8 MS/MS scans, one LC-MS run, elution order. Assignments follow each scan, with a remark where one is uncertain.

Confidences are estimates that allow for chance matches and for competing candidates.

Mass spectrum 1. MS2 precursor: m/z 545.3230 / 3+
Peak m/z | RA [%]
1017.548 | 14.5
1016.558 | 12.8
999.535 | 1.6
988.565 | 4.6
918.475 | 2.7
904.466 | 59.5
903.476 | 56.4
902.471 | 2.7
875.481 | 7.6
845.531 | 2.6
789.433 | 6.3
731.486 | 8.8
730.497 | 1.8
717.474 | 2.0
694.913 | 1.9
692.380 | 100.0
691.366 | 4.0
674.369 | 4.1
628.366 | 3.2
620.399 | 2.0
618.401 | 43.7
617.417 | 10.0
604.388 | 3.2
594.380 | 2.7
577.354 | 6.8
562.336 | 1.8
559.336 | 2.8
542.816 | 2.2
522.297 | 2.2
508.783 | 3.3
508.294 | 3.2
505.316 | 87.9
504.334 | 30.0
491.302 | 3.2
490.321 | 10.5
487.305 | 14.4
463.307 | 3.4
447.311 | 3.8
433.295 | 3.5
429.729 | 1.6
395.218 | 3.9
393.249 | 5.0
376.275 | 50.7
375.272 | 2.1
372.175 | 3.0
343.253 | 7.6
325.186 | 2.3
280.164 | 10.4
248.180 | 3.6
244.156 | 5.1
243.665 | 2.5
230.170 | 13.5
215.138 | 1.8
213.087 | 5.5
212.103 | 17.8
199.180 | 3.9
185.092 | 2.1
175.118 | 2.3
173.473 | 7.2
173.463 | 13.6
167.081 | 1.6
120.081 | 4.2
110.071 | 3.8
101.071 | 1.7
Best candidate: [TMT6plex]-LFSDPNLIQ[Deamidated]K[TMT6plex]
Reliability: high, 98%
Ions assigned:
| m/z | ion |
|---|---|
| 120.081 | F immonium |
| 185.092 | int DP-CO |
| 212.103 | int PN |
| 213.087 | int DP |
| 230.170 | intact tag |
| 325.186 | int PNL |
| 343.253 | b1 |
| 376.275 | y1 |
| 487.305 | y2-H2O |
| 490.321 | b2 |
| 505.316 | y2 |
| 577.354 | b3 |
| 618.401 | y3 |
| 674.369 | b4-H2O |
| 692.380 | b4 |
| 731.486 | y4 |
| 789.433 | b5 |
| 845.531 | y5 |
| 875.481 | a6 |
| 903.476 | b6 |
| 988.565 | a7 |
| 999.535 | b7-NH3 |
| 1016.558 | b7 |

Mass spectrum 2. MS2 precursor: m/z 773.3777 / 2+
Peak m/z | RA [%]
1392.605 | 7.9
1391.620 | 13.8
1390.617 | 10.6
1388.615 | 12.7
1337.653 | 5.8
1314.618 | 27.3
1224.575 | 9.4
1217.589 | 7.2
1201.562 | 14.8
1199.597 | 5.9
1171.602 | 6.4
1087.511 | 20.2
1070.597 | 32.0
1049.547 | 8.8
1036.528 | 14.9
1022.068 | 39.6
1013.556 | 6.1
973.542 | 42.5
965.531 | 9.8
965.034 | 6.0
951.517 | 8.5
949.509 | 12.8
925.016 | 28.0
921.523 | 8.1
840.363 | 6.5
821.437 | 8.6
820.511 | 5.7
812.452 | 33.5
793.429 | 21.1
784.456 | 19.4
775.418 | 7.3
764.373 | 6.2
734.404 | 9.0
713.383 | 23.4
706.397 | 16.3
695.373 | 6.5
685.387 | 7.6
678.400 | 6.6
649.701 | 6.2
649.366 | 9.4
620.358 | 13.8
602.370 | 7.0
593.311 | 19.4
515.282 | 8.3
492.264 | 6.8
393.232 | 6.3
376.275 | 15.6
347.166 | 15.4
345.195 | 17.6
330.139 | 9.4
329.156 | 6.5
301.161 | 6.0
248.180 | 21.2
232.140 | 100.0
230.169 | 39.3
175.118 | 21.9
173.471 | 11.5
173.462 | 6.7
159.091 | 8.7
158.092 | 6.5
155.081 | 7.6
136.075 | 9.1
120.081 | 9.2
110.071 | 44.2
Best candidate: [TMT6plex]-DFTISWGYN[Deamidated]GR
Reliability: high, 99%
Ions assigned:
| m/z | ion |
|---|---|
| 120.081 | F immonium |
| 136.075 | Y immonium |
| 158.092 | y1-NH3 |
| 159.091 | W immonium |
| 175.118 | y1 |
| 230.169 | intact tag |
| 232.140 | y2 |
| 329.156 | y3-H2O |
| 330.139 | y3-NH3 |
| 345.195 | b1 |
| 347.166 | y3 |
| 492.264 | b2 |
| 593.311 | b3 |
| 678.400 | a4 |
| 706.397 | b4 |
| 764.373 | prec-H2O++ |
| 775.418 | b5-H2O |
| 793.429 | b5 |
| 840.363 | y7 |
| 1036.528 | b7 |
| 1171.602 | a8 |
| 1199.597 | b8 |
| 1201.562 | y10 |
| 1314.618 | b9 |

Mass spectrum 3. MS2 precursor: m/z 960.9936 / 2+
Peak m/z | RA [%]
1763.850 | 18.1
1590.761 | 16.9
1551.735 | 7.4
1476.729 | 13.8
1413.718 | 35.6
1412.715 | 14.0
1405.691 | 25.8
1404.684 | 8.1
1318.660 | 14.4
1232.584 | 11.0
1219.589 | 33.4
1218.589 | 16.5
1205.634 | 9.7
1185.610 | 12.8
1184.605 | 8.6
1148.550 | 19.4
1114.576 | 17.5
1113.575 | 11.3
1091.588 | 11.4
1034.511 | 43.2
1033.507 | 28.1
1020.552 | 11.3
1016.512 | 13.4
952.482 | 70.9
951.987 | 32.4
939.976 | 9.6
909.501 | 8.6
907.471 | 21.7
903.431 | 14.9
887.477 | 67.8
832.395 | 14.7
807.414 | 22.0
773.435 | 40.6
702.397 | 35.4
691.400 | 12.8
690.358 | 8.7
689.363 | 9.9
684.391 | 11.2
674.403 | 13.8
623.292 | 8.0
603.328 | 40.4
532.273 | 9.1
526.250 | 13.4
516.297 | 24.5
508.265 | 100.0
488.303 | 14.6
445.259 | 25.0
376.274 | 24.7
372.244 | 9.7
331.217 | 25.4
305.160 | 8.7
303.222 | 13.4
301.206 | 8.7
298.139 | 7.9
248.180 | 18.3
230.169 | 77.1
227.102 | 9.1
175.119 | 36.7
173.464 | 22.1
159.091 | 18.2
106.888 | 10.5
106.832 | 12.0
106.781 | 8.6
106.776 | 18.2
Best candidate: [TMT6plex]-TNASVANPEALDWFR picked at isotope +1
Reliability: high, 99%
Ions assigned:
| m/z | ion |
|---|---|
| 159.091 | W immonium |
| 175.119 | y1 |
| 227.102 | int PE |
| 230.169 | intact tag |
| 298.139 | int PEA |
| 303.222 | a1 |
| 305.160 | y2-NH3 |
| 331.217 | b1 |
| 445.259 | b2 |
| 488.303 | a3 |
| 508.265 | y3 |
| 516.297 | b3 |
| 526.250 | int PEALD |
| 603.328 | b4 |
| 623.292 | y4 |
| 674.403 | a5 |
| 684.391 | b5-H2O |
| 702.397 | b5 |
| 773.435 | b6 |
| 807.414 | y6 |
| 887.477 | b7 |
| 951.987 | prec-NH3++ |
| 952.482 | prec-NH3++ isotope |
| 1033.507 | y8 |
| 1034.511 | y8 isotope |
| 1113.575 | b9 |
| 1114.576 | b9 isotope |
| 1184.605 | b10 |
| 1185.610 | b10 isotope |
| 1218.589 | y10 |
| 1219.589 | y10 isotope |
| 1404.684 | y12 |
| 1405.691 | y12 isotope |
| 1412.715 | b12 |
| 1413.718 | b12 isotope |

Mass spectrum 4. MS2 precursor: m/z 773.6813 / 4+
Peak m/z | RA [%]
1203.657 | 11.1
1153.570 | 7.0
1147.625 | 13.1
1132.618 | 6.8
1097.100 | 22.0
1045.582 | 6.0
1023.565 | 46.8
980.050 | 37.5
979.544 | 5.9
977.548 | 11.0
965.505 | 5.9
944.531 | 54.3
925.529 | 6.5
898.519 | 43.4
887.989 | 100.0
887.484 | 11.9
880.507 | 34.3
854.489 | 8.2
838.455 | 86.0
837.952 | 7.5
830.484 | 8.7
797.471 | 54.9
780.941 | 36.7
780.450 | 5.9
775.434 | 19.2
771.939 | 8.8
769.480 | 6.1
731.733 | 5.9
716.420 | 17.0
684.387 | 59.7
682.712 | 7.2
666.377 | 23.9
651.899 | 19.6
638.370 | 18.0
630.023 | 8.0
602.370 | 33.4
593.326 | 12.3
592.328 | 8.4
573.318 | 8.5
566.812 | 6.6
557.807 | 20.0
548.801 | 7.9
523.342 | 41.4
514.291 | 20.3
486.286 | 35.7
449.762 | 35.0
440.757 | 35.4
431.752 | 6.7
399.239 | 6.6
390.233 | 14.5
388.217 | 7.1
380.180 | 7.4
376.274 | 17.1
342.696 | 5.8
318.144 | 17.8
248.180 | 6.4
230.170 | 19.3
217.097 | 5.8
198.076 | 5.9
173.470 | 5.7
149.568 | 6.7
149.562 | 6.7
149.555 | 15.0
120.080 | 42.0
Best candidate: [TMT6plex]-ANAPTLTFSALVDEEGK[TMT6plex]IHDFK[TMT6plex] picked at isotope +1
Reliability: high, 99%
Ions assigned:
| m/z | ion |
|---|---|
| 120.080 | F immonium |
| 230.170 | intact tag |
| 376.274 | y1 |
| 388.217 | y4++ |
| 486.286 | b3 |
| 523.342 | y2 |
| 592.328 | y11+++ |
| 630.023 | y12+++ |
| 638.370 | y3 |
| 651.899 | y7++ |
| 666.377 | b5-H2O |
| 682.712 | y14+++ |
| 684.387 | b5 |
| 716.420 | y8++ |
| 731.733 | y15+++ |
| 769.480 | a6 |
| 771.939 | y9-H2O++ |
| 775.434 | y4 |
| 780.450 | b6-NH3 |
| 780.941 | y9++ |
| 797.471 | b6 |
| 838.455 | y10++ |
| 880.507 | b7-H2O |
| 887.989 | y11++ |
| 898.519 | b7 |
| 944.531 | y12++ |
| 980.050 | y13++ |
| 1023.565 | y14++ |
| 1045.582 | b8 |
| 1097.100 | y15++ |
| 1132.618 | b9 |
| 1147.625 | y16++ |
| 1203.657 | b10 |

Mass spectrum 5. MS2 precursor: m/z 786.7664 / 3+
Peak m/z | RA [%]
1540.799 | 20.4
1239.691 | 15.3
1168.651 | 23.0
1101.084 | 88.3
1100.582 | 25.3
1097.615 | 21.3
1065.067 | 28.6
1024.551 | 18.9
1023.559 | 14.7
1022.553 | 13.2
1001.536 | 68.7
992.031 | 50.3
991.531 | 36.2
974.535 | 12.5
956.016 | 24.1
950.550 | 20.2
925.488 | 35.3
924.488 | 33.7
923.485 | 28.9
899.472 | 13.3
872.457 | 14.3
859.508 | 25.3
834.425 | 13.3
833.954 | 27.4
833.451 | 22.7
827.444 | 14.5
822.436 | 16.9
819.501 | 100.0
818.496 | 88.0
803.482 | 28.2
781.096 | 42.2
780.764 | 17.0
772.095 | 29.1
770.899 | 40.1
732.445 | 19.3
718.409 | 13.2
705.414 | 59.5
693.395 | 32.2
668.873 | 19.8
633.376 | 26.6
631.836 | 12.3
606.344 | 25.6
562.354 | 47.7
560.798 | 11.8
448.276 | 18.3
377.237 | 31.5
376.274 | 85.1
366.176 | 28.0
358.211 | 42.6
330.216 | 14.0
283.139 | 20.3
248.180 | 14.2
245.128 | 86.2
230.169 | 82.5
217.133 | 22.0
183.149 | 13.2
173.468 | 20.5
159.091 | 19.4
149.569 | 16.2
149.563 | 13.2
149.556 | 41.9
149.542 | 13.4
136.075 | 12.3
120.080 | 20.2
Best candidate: no confident match

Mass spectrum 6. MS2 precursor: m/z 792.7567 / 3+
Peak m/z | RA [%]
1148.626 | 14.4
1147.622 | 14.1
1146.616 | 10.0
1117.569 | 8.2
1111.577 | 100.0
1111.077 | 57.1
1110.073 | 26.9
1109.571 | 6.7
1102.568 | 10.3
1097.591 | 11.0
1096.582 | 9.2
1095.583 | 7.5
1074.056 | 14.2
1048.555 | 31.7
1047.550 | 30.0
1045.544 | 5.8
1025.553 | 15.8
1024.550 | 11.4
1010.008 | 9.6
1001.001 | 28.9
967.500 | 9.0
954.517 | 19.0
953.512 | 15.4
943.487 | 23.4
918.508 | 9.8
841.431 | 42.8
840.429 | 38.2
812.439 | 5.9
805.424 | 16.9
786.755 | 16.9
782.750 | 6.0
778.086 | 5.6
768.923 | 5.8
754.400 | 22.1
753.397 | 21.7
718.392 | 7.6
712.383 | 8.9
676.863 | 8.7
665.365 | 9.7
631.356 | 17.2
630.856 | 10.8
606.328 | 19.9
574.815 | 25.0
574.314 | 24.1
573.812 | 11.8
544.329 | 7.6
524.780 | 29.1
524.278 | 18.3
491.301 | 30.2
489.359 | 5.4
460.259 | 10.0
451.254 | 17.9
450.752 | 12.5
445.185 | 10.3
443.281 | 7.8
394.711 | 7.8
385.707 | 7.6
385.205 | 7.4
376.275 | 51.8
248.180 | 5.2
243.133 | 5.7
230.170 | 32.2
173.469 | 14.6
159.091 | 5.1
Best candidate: no reliable match

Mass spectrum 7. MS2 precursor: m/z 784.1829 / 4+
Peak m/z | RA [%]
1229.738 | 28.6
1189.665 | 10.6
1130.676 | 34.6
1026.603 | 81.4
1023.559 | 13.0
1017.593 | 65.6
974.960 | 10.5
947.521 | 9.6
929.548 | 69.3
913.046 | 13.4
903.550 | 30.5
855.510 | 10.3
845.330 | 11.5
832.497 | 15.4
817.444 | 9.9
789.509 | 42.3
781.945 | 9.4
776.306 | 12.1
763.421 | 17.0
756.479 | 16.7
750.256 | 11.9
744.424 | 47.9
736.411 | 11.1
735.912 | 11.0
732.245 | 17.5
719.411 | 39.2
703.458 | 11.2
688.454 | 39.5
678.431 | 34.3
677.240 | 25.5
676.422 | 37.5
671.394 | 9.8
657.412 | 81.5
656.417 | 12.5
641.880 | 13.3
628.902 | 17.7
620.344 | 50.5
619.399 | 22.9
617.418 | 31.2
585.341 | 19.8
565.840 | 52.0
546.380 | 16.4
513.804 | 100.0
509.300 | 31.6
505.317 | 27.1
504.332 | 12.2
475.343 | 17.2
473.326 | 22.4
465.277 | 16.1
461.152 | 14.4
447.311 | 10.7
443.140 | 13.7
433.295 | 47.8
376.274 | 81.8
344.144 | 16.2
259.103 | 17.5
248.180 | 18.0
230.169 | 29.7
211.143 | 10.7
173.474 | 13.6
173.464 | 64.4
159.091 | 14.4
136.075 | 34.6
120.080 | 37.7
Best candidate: [TMT6plex]-YLLGLNNLVSNGIVEDYPPLVDEK[TMT6plex] picked at isotope +1
Reliability: fairly high, 90%
Close rivals: [TMT6plex]-YLLGLNNLVSN[Deamidated]GIVEDYPPLVDEK[TMT6plex] (very low, 10%)
Either deamidation, or the instrument picked a heavier isotope.
Ions assigned (best match):
| m/z | ion |
|---|---|
| 136.075 | Y immonium |
| 211.143 | int PL |
| 230.169 | intact tag |
| 259.103 | int SNG |
| 344.144 | int VED |
| 376.274 | y1 |
| 465.277 | y6++ |
| 505.317 | y2 |
| 513.804 | y7++ |
| 619.399 | b3 |
| 620.344 | y3 |
| 676.422 | b4 |
| 719.411 | y4 |
| 789.509 | b5 |
| 832.497 | y5 |
| 903.550 | b6 |
| 929.548 | y6 |
| 1017.593 | b7 |
| 1026.603 | y7 |
| 1130.676 | b8 |
| 1189.665 | y8 |
| 1229.738 | b9 |

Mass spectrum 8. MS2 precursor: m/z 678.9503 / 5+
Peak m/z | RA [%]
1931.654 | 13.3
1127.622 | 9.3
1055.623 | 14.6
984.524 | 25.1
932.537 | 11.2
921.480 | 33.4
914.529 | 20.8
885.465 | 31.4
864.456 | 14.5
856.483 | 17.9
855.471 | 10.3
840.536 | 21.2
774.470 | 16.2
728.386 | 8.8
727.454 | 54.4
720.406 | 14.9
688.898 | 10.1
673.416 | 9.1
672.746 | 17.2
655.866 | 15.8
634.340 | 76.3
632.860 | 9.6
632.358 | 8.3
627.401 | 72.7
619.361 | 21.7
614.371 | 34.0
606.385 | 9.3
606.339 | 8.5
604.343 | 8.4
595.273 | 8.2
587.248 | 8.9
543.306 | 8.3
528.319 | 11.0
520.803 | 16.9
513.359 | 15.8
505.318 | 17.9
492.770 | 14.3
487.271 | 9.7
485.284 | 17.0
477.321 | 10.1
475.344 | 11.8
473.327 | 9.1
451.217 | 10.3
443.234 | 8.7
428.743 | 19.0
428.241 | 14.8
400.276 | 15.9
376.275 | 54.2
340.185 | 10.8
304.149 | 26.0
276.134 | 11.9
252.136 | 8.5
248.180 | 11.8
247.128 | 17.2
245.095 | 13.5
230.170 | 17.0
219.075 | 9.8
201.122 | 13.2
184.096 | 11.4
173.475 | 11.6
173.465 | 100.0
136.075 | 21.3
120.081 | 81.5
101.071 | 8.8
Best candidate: [TMT6plex]-GILNFASIFQVPM[Oxidation]VGADVC[Carbamidomethyl]GFGGSTNEK[TMT6plex] picked at isotope +1
Reliability: fairly high, 90%
Ions assigned:
| m/z | ion |
|---|---|
| 101.071 | Q immonium |
| 120.081 | F immonium |
| 230.170 | intact tag |
| 376.275 | y1 |
| 400.276 | b2 |
| 443.234 | int VPM[Oxidation]V |
| 505.318 | y2 |
| 513.359 | b3 |
| 587.248 | int PM[Oxidation]VGAD |
| 619.361 | y3 |
| 627.401 | b4 |
| 720.406 | y4 |
| 774.470 | b5 |
| 864.456 | y6 |
| 914.529 | b7-H2O |
| 921.480 | y7 |
| 932.537 | b7 |

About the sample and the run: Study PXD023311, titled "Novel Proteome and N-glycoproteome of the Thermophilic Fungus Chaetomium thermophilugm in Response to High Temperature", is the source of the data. Derived from Thermochaetoides thermophila. Conditions of this sample: strain: CGMCC 3.17990; material: mycelium; medium: CCM medium; time: 3 days growth; temperature: 30, 50 and 55 °C mixed in one TMT set; fraction: 5. Protease for the digest: trypsin. Fragment spectra were generated by HCD and measured on Q Exactive Plus.